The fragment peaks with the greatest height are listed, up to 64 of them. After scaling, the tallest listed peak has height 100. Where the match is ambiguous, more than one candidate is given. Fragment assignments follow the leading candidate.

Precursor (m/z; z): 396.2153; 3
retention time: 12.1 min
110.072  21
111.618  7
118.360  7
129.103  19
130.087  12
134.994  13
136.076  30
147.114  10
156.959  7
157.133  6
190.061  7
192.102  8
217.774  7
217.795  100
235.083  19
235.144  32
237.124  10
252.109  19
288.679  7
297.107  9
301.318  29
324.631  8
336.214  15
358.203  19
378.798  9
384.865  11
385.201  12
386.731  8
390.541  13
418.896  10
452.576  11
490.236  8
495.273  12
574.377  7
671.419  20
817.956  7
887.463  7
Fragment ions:
147.114 y1 +K
574.377 y5
671.419 y6 +P
336.214 y6^2
386.731 y7^2 +T
358.203 y9^3 +HY
252.109 b2 +NH
129.103 y1-H2O
130.087 y1-NH3
235.083 b2-NH3
390.541 prec-NH3^3
110.072 imm. H
136.076 imm. Y
Top hit: NHYTPVRTAK
Confidence: secure, 99%
Precursor mass error: -1.2 ppm
Matched intensity: 38%
Bond coverage: 6 of 9
Species: Mus musculus
Order taken from the database: V6-A9

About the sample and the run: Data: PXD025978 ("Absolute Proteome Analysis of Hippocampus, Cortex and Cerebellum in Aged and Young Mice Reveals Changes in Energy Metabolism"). Sample origin: Mus musculus. Recorded for this sample: strain: C57BL/10J; extract: SDS lysate, MED FASP LysC and trypsin digest. Proteins were digested with trypsin. Instrument: Q Exactive HF, HCD.